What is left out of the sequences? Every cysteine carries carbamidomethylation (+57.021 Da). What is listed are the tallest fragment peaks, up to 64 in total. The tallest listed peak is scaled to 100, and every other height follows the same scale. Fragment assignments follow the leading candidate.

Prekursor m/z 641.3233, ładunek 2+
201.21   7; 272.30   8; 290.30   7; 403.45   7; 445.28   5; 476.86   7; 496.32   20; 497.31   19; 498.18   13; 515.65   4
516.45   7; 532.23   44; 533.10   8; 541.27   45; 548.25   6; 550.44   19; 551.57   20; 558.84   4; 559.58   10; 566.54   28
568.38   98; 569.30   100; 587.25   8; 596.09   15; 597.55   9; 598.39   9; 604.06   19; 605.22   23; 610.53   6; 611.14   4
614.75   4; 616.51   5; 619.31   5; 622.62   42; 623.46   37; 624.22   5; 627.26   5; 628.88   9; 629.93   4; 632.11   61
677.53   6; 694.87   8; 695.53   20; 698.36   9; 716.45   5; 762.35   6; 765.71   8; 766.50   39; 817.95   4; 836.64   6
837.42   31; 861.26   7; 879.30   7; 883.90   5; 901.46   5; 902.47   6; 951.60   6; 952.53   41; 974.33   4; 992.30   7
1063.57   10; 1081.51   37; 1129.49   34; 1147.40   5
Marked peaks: 290.30 [y2] | 403.45 [y3] | 566.54 [y4] | 695.53 [y5] | 766.50 [y6] | 837.42 [y7] | 952.53 [y8] | 476.86 [y8++] | 1081.51 [y9] | 541.27 [y9++] | 201.21 [b2] | 445.28 [b4] | 516.45 [b5] | 587.25 [b6] | 716.45 [b7] | 879.30 [b8] | 992.30 [b9] | 1129.49 [b10] | 272.30 [y2-H2O] | 677.53 [y5-H2O] | 1063.57 [y9-H2O] | 569.30 [b6-H2O] | 698.36 [b7-H2O] | 861.26 [b8-H2O] | 632.11 [prec-H2O++]
Candidates:
1. SLEDAAEYIHK[Label:13C(6)] (99%)
Mods: a heavy SILAC label on K11 | Elemental formula: C50[13C]6H86N14O20 | Explained intensity: 51% | Cleavages seen: 9 of 10 | From protein: Ankycorbin (Rai14, Q9EP71) | Location: 667-677 | Taxon: Mus musculus

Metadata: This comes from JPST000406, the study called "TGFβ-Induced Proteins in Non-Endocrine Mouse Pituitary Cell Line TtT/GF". Sample source (organism): Mus musculus. Enzyme used for proteolysis: trypsin. Instrument used: LTQ Orbitrap. Fragment tolerance: 0.5 m/z.